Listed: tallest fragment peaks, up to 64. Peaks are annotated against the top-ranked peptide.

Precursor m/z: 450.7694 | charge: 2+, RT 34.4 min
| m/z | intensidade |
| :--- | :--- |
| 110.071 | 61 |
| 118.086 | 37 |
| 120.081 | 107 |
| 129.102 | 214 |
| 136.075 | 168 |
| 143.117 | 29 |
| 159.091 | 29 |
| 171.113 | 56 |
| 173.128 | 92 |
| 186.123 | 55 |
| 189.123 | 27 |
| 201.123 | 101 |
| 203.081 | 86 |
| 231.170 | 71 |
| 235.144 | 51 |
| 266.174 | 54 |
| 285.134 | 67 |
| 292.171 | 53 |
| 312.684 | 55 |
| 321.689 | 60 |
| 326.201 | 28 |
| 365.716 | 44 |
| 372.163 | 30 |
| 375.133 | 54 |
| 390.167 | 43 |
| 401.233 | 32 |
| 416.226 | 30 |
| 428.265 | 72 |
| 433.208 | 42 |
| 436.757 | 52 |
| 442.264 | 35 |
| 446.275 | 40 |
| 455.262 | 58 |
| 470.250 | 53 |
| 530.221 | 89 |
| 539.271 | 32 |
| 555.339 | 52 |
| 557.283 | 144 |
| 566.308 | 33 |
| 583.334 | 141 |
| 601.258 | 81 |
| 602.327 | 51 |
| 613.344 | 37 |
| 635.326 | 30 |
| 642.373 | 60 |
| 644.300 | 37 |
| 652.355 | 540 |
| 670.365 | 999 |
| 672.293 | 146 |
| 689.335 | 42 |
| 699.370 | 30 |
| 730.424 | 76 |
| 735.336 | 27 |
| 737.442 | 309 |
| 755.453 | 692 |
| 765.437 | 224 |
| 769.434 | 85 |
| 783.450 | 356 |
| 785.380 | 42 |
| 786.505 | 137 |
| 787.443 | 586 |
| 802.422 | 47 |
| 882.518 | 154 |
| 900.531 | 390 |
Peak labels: y1 118.086, y2 231.170, y4 455.262, y5 602.327, y6 730.424, y6^2 365.716, y7 787.443, b2 171.113, b4 446.275, b5 583.334, b5^2 292.171, b6 670.365, b7 783.450, y7-H2O 769.434, b4-H2O 428.265, b5-NH3 566.308, b6-H2O 652.355, b7-H2O 765.437, a2 143.117, a5 555.339, a6 642.373, a7 755.453, parent 900.531, internal SI-CO 173.128, internal GK 186.123, internal SI 201.123, internal FH 285.134, internal FHS 372.163, internal GKFH 470.250, immonium H 110.071, immonium F 120.081
Matches:
1) LGKFHSIV | confident
Elemental formula: C43H69N11O10
Calculated mass: 899.5229 Da
Precursor error: +1.5 ppm
Bond coverage: 7 of 7
From protein: Nucleolar protein 56 (NOP56, O00567)
Protein positions: 39-46
Protein's organism: Homo sapiens
Order not fixed by the main ion series: none

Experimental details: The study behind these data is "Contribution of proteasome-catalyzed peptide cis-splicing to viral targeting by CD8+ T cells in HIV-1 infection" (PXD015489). Taxon: Homo sapiens. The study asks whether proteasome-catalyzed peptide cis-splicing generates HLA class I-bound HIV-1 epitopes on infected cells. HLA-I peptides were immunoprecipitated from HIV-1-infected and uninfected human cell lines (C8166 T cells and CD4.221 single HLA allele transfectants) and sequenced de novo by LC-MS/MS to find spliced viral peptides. The sample: strain: C8166; material: T cell line cells; treatment: HIV-1 IIIB infection; extract: HLA class I-bound peptides (W6/32 immunoprecipitation). The peptides were not produced by a protease digestion step. Acquisition was done on Orbitrap Fusion Lumos.